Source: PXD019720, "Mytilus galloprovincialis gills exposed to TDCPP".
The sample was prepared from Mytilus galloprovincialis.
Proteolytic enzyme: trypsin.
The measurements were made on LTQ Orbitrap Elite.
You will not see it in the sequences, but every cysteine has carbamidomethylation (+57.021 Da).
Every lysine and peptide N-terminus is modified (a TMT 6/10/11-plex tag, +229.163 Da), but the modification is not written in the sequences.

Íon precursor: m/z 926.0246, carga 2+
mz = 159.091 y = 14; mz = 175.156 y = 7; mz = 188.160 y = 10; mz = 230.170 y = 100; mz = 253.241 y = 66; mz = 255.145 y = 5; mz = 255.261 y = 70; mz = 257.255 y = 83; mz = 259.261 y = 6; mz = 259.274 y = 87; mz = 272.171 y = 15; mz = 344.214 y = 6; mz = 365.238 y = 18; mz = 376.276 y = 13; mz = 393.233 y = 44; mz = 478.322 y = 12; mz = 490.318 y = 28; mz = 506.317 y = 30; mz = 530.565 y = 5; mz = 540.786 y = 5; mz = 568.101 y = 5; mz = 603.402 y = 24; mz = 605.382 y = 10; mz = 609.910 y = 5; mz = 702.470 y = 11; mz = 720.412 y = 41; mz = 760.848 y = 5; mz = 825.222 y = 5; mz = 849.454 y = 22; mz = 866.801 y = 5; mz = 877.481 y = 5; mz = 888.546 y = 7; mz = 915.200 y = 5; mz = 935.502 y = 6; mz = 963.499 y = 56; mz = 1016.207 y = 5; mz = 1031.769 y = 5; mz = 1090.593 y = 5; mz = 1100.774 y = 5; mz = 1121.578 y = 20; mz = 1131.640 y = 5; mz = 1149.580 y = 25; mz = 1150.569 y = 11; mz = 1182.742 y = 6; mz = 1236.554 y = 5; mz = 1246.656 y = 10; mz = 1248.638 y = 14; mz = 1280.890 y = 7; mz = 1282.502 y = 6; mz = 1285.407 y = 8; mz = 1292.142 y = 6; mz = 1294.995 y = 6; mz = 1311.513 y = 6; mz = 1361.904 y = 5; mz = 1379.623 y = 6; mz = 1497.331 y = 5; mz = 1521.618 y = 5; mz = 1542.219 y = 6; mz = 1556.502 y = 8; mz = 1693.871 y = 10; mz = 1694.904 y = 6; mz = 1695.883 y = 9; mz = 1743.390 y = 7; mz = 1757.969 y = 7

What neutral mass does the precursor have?
Computed: 1850.035 Da. Method: (m/z − 1.00728) × 2.

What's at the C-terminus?
It is lysine (K).

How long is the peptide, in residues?
11 residues in total.

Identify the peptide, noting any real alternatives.
YIVDENWVINK
Certainty: 99%

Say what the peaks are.
159.091 is imm(W); 230.170 is tag ion; 365.238 is a1; 376.276 is y1; 393.233 is b1; 478.322 is a2; 490.318 is y2; 506.317 is b2; 603.402 is y3; 605.382 is b3; 702.470 is y4; 720.412 is b4; 849.454 is b5; 888.546 is y5; 935.502 is a6; 963.499 is b6; 1121.578 is a7; 1131.640 is y7; 1149.580 is b7; 1246.656 is y8; 1248.638 is b8

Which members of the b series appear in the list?
b1, b2, b3, b4, b5, b6, b7 and b8.